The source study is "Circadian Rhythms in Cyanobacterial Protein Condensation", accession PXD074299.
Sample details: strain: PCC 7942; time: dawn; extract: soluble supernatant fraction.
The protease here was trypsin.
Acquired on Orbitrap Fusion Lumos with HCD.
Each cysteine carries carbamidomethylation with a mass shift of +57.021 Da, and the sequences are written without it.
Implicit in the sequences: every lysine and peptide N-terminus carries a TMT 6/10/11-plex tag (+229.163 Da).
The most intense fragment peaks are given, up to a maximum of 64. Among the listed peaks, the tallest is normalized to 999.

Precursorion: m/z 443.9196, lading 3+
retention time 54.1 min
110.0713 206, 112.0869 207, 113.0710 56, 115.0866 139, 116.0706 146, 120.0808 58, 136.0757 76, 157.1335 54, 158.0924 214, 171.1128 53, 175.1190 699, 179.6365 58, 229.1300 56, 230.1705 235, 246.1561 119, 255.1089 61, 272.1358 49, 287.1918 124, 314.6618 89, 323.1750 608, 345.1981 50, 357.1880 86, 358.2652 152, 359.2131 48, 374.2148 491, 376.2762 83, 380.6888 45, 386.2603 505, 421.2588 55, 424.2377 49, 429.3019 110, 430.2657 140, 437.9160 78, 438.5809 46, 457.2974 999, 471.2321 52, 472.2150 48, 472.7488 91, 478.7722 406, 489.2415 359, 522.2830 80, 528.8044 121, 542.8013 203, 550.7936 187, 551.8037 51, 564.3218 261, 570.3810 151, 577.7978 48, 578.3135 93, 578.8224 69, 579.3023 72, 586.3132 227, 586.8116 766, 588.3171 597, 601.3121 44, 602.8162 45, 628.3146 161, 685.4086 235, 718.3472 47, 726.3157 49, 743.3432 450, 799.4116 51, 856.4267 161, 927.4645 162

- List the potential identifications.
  {"GVALDRDQAR": "99%"}

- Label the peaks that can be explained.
  * 112.0869 = imm(R-NH3)
* 158.0924 = y1-NH3
* 171.1128 = int. VA
* 175.1190 = y1
* 229.1300 = y2-NH3
* 230.1705 = intact tag
* 246.1561 = y2
* 272.1358 = int. DR
* 287.1918 = b1
* 314.6618 = y5-NH3++
* 323.1750 = y5++
* 357.1880 = y3-NH3
* 358.2652 = a2
* 374.2148 = y3
* 380.6888 = y6++
* 386.2603 = b2
* 421.2588 = b6++
* 429.3019 = a3
* 437.9160 = parent-H2O+++
* 457.2974 = b3
* 471.2321 = y4-H2O
* 472.2150 = y4-NH3
* 472.7488 = y8++
* 478.7722 = b7++
* 489.2415 = y4
* 522.2830 = y9++
* 542.8013 = b8++
* 570.3810 = b4
* 628.3146 = y5-NH3
* 685.4086 = b5
* 743.3432 = y6-NH3
* 856.4267 = y7-NH3
* 927.4645 = y8-NH3